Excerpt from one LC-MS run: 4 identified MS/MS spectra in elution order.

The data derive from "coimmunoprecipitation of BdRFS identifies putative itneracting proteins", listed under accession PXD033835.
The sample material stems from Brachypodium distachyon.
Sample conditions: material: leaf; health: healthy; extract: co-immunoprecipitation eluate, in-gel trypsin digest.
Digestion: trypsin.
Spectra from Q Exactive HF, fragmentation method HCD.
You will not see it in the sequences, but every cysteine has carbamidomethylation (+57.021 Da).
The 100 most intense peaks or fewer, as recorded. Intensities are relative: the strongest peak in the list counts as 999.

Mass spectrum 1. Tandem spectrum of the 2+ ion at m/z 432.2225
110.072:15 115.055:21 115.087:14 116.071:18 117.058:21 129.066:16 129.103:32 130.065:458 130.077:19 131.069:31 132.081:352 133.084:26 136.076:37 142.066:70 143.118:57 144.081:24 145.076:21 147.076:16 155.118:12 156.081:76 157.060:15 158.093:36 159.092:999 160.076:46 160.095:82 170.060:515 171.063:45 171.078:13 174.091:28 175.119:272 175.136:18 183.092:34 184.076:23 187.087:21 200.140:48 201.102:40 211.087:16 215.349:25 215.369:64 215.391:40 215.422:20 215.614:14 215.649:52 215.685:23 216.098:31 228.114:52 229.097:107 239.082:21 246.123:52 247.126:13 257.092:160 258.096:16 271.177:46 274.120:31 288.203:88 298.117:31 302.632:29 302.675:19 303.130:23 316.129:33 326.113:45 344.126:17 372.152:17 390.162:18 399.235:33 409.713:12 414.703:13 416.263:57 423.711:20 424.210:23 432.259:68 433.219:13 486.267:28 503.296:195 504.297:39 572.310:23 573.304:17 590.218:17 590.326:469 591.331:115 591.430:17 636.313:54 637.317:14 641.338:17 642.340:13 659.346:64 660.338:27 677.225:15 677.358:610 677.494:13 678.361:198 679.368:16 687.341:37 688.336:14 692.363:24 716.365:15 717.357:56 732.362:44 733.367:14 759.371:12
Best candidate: WSSSQIR
How sure: 99%
Other contenders: none in contention
Calculated monoisotopic mass: 862.4297 Da
Precursor neutral mass: 862.430 Da
Stretches of unproven order: none
Ion assignments: 175.119 (y1), 288.203 (y2), 416.263 (y3), 503.296 (y4), 590.326 (y5), 677.358 (y6), 274.120 (b2), 158.093 (y1-NH3), 271.177 (y2-NH3), 399.235 (y3-NH3), 486.267 (y4-NH3), 572.310 (y5-H2O), 573.304 (y5-NH3), 659.346 (y6-H2O), 660.338 (y6-NH3), 246.123 (a2), 423.711 (parent-NH3 2+), 216.098 (internal SQ), 303.130 (internal SSQ), 390.162 (internal SSSQ), 159.092 (Imm-W), 160.095 (Imm-W isotope), 247.126 (a2 isotope), 504.297 (y4 isotope), 591.331 (y5 isotope), 678.361 (y6 isotope), 679.368 (y6 2nd isotope)

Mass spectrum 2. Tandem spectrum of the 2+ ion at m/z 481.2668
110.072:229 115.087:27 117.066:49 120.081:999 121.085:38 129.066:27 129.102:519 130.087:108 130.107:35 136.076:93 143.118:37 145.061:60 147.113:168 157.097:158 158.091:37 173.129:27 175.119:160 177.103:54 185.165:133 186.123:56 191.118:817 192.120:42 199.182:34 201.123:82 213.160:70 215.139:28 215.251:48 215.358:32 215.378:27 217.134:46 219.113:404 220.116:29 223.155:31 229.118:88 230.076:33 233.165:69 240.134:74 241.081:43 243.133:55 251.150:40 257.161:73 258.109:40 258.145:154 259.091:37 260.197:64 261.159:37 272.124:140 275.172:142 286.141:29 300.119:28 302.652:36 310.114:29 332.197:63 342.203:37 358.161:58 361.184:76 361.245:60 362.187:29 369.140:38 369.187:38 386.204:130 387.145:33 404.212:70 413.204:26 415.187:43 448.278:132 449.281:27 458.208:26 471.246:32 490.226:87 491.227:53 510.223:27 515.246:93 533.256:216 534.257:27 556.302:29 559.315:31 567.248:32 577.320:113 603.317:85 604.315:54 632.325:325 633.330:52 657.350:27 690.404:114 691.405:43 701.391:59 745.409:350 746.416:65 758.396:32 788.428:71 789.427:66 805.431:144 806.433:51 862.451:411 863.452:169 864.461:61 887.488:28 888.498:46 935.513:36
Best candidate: VGDLESTIK
How sure: 99%
Other contenders: none in contention
Calculated monoisotopic mass: 960.5128 Da
Precursor neutral mass: 960.519 Da
Stretches of unproven order: none
Ion assignments: 147.113 (y1), 260.197 (y2), 361.245 (y3), 448.278 (y4), 577.320 (y5), 690.404 (y6), 805.431 (y7), 862.451 (y8), 157.097 (b2), 272.124 (b3), 130.087 (y1-NH3), 559.315 (y5-H2O), 129.102 (a2), 286.141 (internal GDL), 358.161 (internal DLE), 130.107 (a2 isotope), 449.281 (y4 isotope), 691.405 (y6 isotope), 806.433 (y7 isotope), 863.452 (y8 isotope), 864.461 (y8 2nd isotope)

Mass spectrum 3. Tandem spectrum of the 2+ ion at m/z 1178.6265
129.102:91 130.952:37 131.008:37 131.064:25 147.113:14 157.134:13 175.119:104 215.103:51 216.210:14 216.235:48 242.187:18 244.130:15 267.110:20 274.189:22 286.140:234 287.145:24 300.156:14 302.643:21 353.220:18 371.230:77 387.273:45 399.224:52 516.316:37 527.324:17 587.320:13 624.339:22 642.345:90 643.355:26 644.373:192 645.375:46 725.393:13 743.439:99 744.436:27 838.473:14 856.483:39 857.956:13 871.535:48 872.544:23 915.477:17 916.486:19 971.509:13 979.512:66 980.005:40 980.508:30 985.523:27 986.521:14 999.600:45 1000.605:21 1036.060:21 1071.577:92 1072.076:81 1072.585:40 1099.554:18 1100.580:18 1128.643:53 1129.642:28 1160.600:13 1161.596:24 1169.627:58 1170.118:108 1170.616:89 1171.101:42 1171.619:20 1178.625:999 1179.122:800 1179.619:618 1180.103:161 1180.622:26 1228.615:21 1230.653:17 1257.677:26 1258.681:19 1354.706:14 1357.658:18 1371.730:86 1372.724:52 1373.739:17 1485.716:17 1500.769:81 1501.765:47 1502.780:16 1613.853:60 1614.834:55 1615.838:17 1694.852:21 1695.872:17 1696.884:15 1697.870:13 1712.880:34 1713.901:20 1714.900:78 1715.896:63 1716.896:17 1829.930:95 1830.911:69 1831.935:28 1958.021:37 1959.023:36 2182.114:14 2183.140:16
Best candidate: VDAIKDTLENEEQKVGAEIVR
How sure: 99%
Other contenders: none in contention
Calculated monoisotopic mass: 2355.2282 Da
Precursor neutral mass: 2355.238 Da
Stretches of unproven order: V1-D2, G16-A17
Ion assignments: 175.119 (y1), 274.189 (y2), 387.273 (y3), 516.316 (y4), 644.373 (y6), 743.439 (y7), 871.535 (y8), 999.600 (y9), 1128.643 (y10), 1257.677 (y11), 1371.730 (y12), 1500.769 (y13), 1613.853 (y14), 1714.900 (y15), 857.956 (y15 2+), 1829.930 (y16), 915.477 (y16 2+), 1958.021 (y17), 979.512 (y17 2+), 1036.060 (y18 2+), 1071.577 (y19 2+), 215.103 (b2), 286.140 (b3), 399.224 (b4), 527.324 (b5), 642.345 (b6), 856.483 (b8), 985.523 (b9), 1099.554 (b10), 1228.615 (b11), 1357.658 (b12), 1485.716 (b13), 1712.880 (b15), 2182.114 (b20), 1354.706 (y12-NH3), 624.339 (b6-H2O), 725.393 (b7-H2O), 838.473 (b8-H2O), 1694.852 (b15-H2O), 371.230 (a4), 1169.627 (parent-H2O 2+), 1170.118 (parent-NH3 2+), 1178.625 (parent 2+), 242.187 (internal IK), 244.130 (internal KD), 300.156 (internal DAI), 287.145 (b3 isotope), 643.355 (b6 isotope), 645.375 (y6 isotope), 744.436 (y7 isotope), 872.544 (y8 isotope), 980.005 (y17 2+ isotope), 980.508 (y17 2+ 2nd isotope), 986.521 (b9 isotope), 1000.605 (y9 isotope), 1072.076 (y19 2+ isotope), 1072.585 (y19 2+ 2nd isotope), 1129.642 (y10 isotope), 1170.616 (parent-NH3 2+ isotope), 1179.122 (parent 2+ isotope), 1179.619 (parent 2+ 2nd isotope), 1258.681 (y11 isotope), 1372.724 (y12 isotope), 1373.739 (y12 2nd isotope), 1501.765 (y13 isotope), 1502.780 (y13 2nd isotope), 1715.896 (y15 isotope), 1716.896 (y15 2nd isotope), 1959.023 (y17 isotope)

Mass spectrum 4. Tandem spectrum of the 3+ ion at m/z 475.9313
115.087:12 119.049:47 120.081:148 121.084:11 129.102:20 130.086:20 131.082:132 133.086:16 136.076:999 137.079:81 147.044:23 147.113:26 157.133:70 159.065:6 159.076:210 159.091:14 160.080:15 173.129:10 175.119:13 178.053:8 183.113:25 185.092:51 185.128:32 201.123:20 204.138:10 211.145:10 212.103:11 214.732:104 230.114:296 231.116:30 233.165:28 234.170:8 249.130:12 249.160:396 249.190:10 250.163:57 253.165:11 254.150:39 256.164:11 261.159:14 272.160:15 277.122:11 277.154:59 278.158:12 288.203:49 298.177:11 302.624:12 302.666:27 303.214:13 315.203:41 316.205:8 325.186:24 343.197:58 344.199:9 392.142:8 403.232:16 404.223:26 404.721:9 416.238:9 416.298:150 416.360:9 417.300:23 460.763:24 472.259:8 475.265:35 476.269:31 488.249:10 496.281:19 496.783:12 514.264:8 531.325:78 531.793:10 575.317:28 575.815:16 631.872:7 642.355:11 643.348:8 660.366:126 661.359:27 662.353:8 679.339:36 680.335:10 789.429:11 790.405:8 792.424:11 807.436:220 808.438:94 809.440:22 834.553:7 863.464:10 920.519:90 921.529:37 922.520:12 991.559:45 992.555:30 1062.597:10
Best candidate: YLSAALFEDLRK
How sure: 99%
Other contenders: none in contention
Calculated monoisotopic mass: 1424.7664 Da
Precursor neutral mass: 1424.772 Da
Stretches of unproven order: Y1-L2
Ion assignments: 147.113 (y1), 303.214 (y2), 416.298 (y3), 531.325 (y4), 660.366 (y5), 807.436 (y6), 404.223 (y6 2+), 920.519 (y7), 460.763 (y7 2+), 991.559 (y8), 496.281 (y8 2+), 1062.597 (y9), 575.317 (y10 2+), 277.154 (b2), 129.102 (y1-H2O), 130.086 (y1-NH3), 642.355 (y5-H2O), 789.429 (y6-H2O), 790.405 (y6-NH3), 488.249 (b5-H2O), 249.160 (a2), 131.082 (internal SA-CO), 157.133 (internal AL-CO), 159.076 (internal SA), 173.129 (internal LS-CO), 183.113 (internal LS-H2O), 185.128 (internal AL), 201.123 (internal LS), 212.103 (internal SAA-H2O), 230.114 (internal SAA), 233.165 (internal LF-CO), 254.150 (internal LSA-H2O), 256.164 (internal AAL), 261.159 (internal LF), 272.160 (internal LSA), 343.197 (internal LSAA), 392.142 (internal FED), 403.232 (internal AALF), 514.264 (internal EDLR), 120.081 (Imm-F), 136.076 (Imm-Y), 121.084 (Imm-F isotope), 137.079 (Imm-Y isotope), 160.080 (internal SA isotope), 231.116 (internal SAA isotope), 234.170 (internal LF-CO isotope), 250.163 (a2 isotope), 278.158 (b2 isotope), 344.199 (internal LSAA isotope), 404.721 (y6 2+ isotope), 417.300 (y3 isotope), 496.783 (y8 2+ isotope), 575.815 (y10 2+ isotope), 808.438 (y6 isotope), 809.440 (y6 2nd isotope), 921.529 (y7 isotope), 992.555 (y8 isotope)